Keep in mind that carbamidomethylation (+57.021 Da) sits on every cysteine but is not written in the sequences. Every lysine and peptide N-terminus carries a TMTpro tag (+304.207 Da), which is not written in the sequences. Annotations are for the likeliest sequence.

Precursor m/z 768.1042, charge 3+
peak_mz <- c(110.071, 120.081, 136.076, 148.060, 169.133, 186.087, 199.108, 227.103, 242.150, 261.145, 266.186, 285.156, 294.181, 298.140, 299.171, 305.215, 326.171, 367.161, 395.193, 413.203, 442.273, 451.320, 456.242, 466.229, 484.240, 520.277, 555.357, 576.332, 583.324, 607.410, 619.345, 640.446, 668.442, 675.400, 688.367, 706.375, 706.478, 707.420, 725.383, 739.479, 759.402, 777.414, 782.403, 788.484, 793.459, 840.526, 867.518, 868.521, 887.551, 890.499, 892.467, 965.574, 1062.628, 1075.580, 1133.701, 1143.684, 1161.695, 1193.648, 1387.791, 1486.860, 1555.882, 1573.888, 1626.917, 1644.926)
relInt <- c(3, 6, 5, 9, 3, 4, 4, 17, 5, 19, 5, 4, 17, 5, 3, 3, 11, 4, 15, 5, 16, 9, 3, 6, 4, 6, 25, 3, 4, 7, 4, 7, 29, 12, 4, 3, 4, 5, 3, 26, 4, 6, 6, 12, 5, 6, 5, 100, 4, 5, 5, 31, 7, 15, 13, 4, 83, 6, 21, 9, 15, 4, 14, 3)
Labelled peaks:
  148.060 y1 +E
  261.145 y2 +L
  583.324 y17+++
  442.273 b1 +H
  555.357 b2 +L
  668.442 b3 +I
  739.479 b4 +A
  868.521 b5 +E
  965.574 b6 +P
  1062.628 b7 +P
  1161.695 b8 +V
  1387.791 b10 +PE
  1486.860 b11 +V
  1573.888 b12 +S
  1644.926 b13 +A
  1143.684 b8-H2O
  1555.882 b12-H2O
  1626.917 b13-H2O
  640.446 a3
  840.526 a5
  1133.701 a8
  186.087 internal QG
  199.108 internal EP-CO
  227.103 internal EP
  242.150 internal LQ
  285.156 internal QGV
  294.181 internal PPV
  298.140 internal AEP
  299.171 internal LQG
  326.171 internal VPE
  395.193 internal AEPP
  413.203 internal PEVS
  484.240 internal PEVSA
  520.277 internal PPVPE
  619.345 internal PPVPEV
  110.071 H immonium
  305.215 tag ion
Putative peptide: HLIAEPPVPEVSALQGVLE, probability 99%
Molecular formula: C99[13C]7H173N23[15N]2O31 | Mass error: +0.1 ppm | Explained intensity: 78% | Bonds covered: 14 of 18 | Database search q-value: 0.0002 | Residues the ladder does not order: P9-E10, L14-V17

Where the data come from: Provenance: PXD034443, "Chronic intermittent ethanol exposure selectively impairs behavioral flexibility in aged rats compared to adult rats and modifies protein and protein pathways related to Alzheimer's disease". Biological source: Rattus norvegicus. Young adult (8 weeks) and aged (70 weeks) rats received ethanol or water by gavage every other day ten times, then were tested for spatial memory and behavioral flexibility. Hippocampal proteomes and phosphoproteomes were compared between ethanol- and water-treated rats within each age group using TMTpro multiplexing, with one plex per age group fractionated into many runs. Sample details: material: hippocampus; time: young adult (8 weeks old at start); tmt mix: ethanol gavage and water gavage rats; fraction: 22. Digestion: trypsin. Acquisition instrument: Q Exactive HF.